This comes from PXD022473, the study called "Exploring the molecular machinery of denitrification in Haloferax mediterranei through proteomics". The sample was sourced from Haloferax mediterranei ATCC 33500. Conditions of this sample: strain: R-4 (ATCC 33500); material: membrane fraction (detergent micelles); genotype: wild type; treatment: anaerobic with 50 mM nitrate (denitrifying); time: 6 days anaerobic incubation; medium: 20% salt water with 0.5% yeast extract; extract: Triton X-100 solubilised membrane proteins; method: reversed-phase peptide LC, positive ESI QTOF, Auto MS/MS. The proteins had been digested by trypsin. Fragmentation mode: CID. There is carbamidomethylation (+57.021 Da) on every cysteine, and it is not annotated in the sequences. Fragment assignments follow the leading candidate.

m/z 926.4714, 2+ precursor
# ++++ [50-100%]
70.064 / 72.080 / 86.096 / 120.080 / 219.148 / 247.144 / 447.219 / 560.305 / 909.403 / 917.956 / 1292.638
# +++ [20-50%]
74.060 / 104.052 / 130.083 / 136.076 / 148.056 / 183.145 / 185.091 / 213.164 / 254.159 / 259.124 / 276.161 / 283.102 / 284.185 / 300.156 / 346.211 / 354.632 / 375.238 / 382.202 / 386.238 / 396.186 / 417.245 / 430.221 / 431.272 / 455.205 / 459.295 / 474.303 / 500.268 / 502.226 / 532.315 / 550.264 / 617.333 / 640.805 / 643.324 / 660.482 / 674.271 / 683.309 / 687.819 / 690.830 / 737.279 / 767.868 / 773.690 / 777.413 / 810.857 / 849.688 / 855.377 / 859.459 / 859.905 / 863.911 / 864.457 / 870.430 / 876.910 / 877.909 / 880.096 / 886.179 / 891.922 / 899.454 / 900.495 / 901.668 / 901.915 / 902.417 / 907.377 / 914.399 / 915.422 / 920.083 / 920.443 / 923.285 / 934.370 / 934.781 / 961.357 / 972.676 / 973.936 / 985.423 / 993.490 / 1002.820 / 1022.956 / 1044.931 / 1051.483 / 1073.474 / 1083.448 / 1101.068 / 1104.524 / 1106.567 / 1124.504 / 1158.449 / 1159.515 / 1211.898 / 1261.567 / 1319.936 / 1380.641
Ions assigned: 375.24 [y3 +VTR]; 474.30 [y4 +V]; 864.46 [y7 +QDF]; 993.49 [y8 +E]; 1106.57 [y9 +L]; 1292.64 [y11 +GE]; 300.16 [b3 +LGE]; 447.22 [b4 +F]; 560.31 [b5 +L]; 617.33 [b6 +G]; 859.46 [b8 +EL]; 532.32 [a5]; 917.96 [precursor-NH3^2]; 346.21 [internal FVV]; 72.08 [immonium V]; 74.06 [immonium T]; 86.10 [immonium L/I]; 120.08 [immonium F]
Shortlist:
1) LGEFLGELEQDFVVTR	90%
Elemental formula: C84H130N20O27
Bonds covered: 9 of 15
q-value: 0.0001
Protein: Lysine--tRNA ligase (lysS, I3R5Y4)
Organism: Haloferax mediterranei
Observed mass: 1850.928 Da
Stretches of unproven order: L1-E3, Q10-F12, V14-R16